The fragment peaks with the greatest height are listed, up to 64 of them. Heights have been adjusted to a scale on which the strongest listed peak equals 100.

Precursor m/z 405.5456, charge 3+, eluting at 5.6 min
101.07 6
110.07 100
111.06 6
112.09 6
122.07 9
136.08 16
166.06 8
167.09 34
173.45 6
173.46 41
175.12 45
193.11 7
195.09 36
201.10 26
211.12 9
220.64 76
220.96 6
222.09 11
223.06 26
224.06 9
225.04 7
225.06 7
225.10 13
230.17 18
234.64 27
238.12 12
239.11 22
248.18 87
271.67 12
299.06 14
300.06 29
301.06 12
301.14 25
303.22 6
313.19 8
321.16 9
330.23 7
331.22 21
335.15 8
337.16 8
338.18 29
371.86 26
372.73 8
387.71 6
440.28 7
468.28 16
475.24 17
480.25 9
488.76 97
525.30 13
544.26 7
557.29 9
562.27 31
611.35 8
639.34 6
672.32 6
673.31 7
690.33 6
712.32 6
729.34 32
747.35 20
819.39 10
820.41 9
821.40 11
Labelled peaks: 175.12 y1 +R | 338.18 y2 +Y | 475.24 y3 +H | 238.12 y3++ | 562.27 y4 +S | 690.33 y5 +Q | 747.35 y6 +G | 331.22 b1 +[TMT6plex]-T | 468.28 b2 +H | 234.64 b2++ | 525.30 b3 +G | 321.16 y2-NH3 | 544.26 y4-H2O | 672.32 y5-H2O | 673.31 y5-NH3 | 337.16 y5-NH3++ | 729.34 y6-H2O | 303.22 a1 | 440.28 a2 | 101.07 imm. Q | 110.07 imm. H | 112.09 imm. R-NH3 | 136.08 imm. Y | 230.17 intact tag
Best hit: [TMT6plex]-THGQSHYR 0.99
Calculated mass: 1213.6155 Da
Mass error: -0.4 ppm
Intensity explained: 38%
Cleavages seen: 7 of 7
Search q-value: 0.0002
From protein: Protamine-2 (PRM2, P04554)
Protein positions: 47-54
Protein's organism: Homo sapiens
Measured neutral mass: 1213.615 Da

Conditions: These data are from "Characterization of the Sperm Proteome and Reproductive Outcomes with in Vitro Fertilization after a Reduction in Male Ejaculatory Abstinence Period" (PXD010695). This sample is of Homo sapiens origin. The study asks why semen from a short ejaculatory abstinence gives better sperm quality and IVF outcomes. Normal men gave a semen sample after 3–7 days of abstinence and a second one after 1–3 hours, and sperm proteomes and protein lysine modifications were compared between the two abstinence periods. Experimental condition: material: sperm from semen; clinical group: normal. The digest was prepared with trypsin. Instrument = Orbitrap Fusion; fragmentation = HCD.